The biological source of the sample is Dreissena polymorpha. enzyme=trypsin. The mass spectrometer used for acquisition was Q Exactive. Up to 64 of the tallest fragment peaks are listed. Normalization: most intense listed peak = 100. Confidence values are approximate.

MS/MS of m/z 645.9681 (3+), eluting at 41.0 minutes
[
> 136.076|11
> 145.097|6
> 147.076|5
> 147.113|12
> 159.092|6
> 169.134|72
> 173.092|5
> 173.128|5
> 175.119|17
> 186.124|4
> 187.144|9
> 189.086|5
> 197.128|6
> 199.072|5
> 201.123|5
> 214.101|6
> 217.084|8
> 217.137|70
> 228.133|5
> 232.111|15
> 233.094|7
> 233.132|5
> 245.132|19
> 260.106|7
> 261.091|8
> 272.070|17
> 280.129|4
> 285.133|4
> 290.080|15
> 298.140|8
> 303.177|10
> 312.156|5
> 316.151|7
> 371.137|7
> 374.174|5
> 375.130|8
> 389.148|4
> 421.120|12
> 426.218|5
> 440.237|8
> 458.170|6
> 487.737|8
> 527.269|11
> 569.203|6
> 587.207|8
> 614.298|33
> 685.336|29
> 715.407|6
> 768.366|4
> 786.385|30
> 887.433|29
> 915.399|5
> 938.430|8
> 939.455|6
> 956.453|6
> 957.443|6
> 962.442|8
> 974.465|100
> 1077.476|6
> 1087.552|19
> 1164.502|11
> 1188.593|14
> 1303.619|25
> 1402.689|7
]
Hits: {"IMEC[Carbamidomethyl]VDTISTTASSHQR": 0.99}
Monoisotopic mass: 1934.8826 Da | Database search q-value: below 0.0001 | Organism: Dreissena polymorpha | Observed mass: 1934.882 Da
Matched peaks: 175.119 y1 | 303.177 y2 | 440.237 y3 | 527.269 y4 | 614.298 y5 | 685.336 y6 | 786.385 y7 | 887.433 y8 | 974.465 y9 | 487.737 y9 2+ | 1087.552 y10 | 1188.593 y11 | 1303.619 y12 | 1402.689 y13 | 245.132 b2 | 374.174 b3 | 962.442 b8 | 768.366 y7-H2O | 956.453 y9-H2O | 957.443 y9-NH3 | 217.137 a2 | 145.097 internal TA-CO | 173.092 internal TA | 173.128 internal IS-CO | 189.086 internal ST | 199.072 internal DT-H2O | 201.123 internal IS | 217.084 internal DT | 232.111 internal C[Carbamidomethyl]V-CO | 233.094 internal ME-CO | 260.106 internal C[Carbamidomethyl]V | 261.091 internal ME | 272.070 internal EC[Carbamidomethyl]-H2O | 290.080 internal EC[Carbamidomethyl] | 298.140 internal VDT-H2O | 316.151 internal VDT | 371.137 internal EC[Carbamidomethyl]V-H2O | 375.130 internal C[Carbamidomethyl]VD | 389.148 internal EC[Carbamidomethyl]V | 421.120 internal MEC[Carbamidomethyl]